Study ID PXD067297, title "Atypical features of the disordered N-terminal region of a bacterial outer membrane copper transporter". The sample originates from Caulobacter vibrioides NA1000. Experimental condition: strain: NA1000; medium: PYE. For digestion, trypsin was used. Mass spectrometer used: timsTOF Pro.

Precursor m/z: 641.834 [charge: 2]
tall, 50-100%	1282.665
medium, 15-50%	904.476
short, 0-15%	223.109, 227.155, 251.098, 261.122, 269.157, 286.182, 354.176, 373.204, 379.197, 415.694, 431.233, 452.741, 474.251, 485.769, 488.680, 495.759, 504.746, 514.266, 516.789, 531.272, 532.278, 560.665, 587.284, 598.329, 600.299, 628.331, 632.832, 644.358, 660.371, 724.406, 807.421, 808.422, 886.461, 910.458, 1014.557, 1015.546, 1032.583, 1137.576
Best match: SYKPYLGTPEK (confidence 99%)
Molecular formula: C60H91N13O18; Monoisotopic mass: 1281.6605 Da; Intensity explained: 83%; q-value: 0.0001; Protein match: Uncharacterized protein (CCNA_01929, A0A0H3C938); Location: 124-134; Protein's organism: Caulobacter vibrioides; Neutral mass: 1281.653 Da
Peak assignments: 223.109 [a2], 251.098 [b2], 261.122 [int PY], 373.204 [y3], 379.197 [b3], 452.741 [y8²⁺], 474.251 [y4], 495.759 [b9-NH3²⁺], 516.789 [y9²⁺], 531.272 [y5], 598.329 [y10²⁺], 632.832 [precursor-H2O²⁺], 644.358 [y6], 807.421 [y7], 886.461 [y8-H2O], 904.476 [y8], 910.458 [b8], 1014.557 [y9-H2O], 1015.546 [y9-NH3], 1032.583 [y9], 1282.665 [precursor]